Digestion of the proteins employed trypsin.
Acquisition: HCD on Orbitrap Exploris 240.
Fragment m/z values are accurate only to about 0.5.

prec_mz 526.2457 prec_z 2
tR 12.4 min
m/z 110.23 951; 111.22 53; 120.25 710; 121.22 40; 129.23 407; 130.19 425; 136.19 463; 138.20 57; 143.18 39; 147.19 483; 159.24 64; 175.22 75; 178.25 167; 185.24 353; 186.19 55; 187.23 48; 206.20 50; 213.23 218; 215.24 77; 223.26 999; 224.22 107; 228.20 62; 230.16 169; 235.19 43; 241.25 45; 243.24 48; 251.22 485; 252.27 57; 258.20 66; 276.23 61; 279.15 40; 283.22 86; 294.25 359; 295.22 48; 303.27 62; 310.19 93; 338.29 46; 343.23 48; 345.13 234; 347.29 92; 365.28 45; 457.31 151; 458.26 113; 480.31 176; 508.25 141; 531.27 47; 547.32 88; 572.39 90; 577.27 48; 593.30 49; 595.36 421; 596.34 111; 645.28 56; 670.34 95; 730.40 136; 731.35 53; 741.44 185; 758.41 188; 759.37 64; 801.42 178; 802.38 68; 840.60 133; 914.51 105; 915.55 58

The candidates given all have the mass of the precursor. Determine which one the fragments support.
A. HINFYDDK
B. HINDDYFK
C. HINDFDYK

HINDDYFK, choice B. Matched b and y ion counts: 7 for A, 11 for B and 9 for C.

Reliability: 0.99
Assignments: y(1) +K = 147.19; y(2) +F = 294.25; y(3) +Y = 457.31; y(4) +D = 572.39; y(6) +ND = 801.42; y(7) +I = 914.51; b(2) +HI = 251.22; b(3) +N = 365.28; b(4) +D = 480.31; b(5) +D = 595.36; b(6) +Y = 758.41; y(1)-H2O = 129.23; y(1)-NH3 = 130.19; y(2)-H2O = 276.23; y(5)-NH3 = 670.34; b(3)-H2O = 347.29; b(5)-H2O = 577.27; b(6)-NH3 = 741.44; a(2) = 223.26; a(6) = 730.40; Imm-F = 120.25; Imm-Y = 136.19; b(5) iso1 = 596.34; b(6) iso1 = 759.37; y(6) iso1 = 802.38; y(7) iso1 = 915.55